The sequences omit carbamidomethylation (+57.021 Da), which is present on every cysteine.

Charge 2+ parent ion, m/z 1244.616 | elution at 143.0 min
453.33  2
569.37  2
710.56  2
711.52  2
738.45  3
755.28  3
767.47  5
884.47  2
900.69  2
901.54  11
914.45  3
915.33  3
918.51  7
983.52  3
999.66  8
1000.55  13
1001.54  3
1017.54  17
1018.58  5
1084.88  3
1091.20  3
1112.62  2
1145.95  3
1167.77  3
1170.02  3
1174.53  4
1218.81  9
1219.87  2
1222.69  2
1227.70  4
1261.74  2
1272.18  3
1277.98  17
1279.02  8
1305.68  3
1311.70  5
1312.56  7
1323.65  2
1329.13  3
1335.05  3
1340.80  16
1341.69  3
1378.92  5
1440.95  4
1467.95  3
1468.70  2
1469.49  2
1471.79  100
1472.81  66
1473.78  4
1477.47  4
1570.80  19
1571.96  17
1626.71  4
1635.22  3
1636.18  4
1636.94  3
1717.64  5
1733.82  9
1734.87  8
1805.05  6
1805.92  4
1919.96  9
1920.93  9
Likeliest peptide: GNAQVVN(+0.98)AYVPLSEMFGYATSLR (likely)
Neutral mass: 2487.217 Da
Annotated peaks:
453.33  2 = b5-17
569.37  2 = b6
710.56  2 = y6
711.52  2 = unassigned
738.45  3 = b8-17
755.28  3 = b8
767.47  5 = y7
884.47  2 = unassigned
900.69  2 = unassigned
901.54  11 = b9-17
914.45  3 = y8
915.33  3 = unassigned
918.51  7 = b9
983.52  3 = unassigned
999.66  8 = b10-18
1000.55  13 = b10-17
1001.54  3 = b10-17 13C
1017.54  17 = b10
1018.58  5 = b10 13C
1084.88  3 = unassigned
1091.20  3 = unassigned
1112.62  2 = unassigned
1145.95  3 = unassigned
1167.77  3 = unassigned
1170.02  3 = unassigned
1174.53  4 = y10
1218.81  9 = unassigned
1219.87  2 = unassigned
1222.69  2 = unassigned
1227.70  4 = b12
1261.74  2 = y11
1272.18  3 = unassigned
1277.98  17 = unassigned
1279.02  8 = unassigned
1305.68  3 = unassigned
1311.70  5 = unassigned
1312.56  7 = unassigned
1323.65  2 = unassigned
1329.13  3 = unassigned
1335.05  3 = unassigned
1340.80  16 = unassigned
1341.69  3 = unassigned
1378.92  5 = unassigned
1440.95  4 = unassigned
1467.95  3 = unassigned
1468.70  2 = unassigned
1469.49  2 = unassigned
1471.79  100 = y13
1472.81  66 = y13 13C
1473.78  4 = unassigned
1477.47  4 = unassigned
1570.80  19 = y14
1571.96  17 = y14 13C
1626.71  4 = unassigned
1635.22  3 = unassigned
1636.18  4 = unassigned
1636.94  3 = unassigned
1717.64  5 = unassigned
1733.82  9 = y15
1734.87  8 = y15 13C
1805.05  6 = y16
1805.92  4 = y16 13C
1919.96  9 = y17
1920.93  9 = y17 13C

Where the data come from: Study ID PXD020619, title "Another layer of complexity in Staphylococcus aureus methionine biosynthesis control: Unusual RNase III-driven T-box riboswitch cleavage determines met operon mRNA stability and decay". The sample comes from Staphylococcus aureus subsp. aureus str. Newman. The study examines how a T-box riboswitch and RNase III/RNase J-mediated RNA decay control the methionine biosynthesis operon metICFE-mdh in Staphylococcus aureus. For proteomics, bacteria grown in chemically defined medium without methionine were given methionine and sampled over time, both for label-free protein quantification and for protein half-life determination by a SILAC-style heavy/light arginine and lysine medium switch. Proteins were digested with trypsin. Fragmentation = CID. Low-resolution MS/MS; allow 0.5 m/z on fragment masses.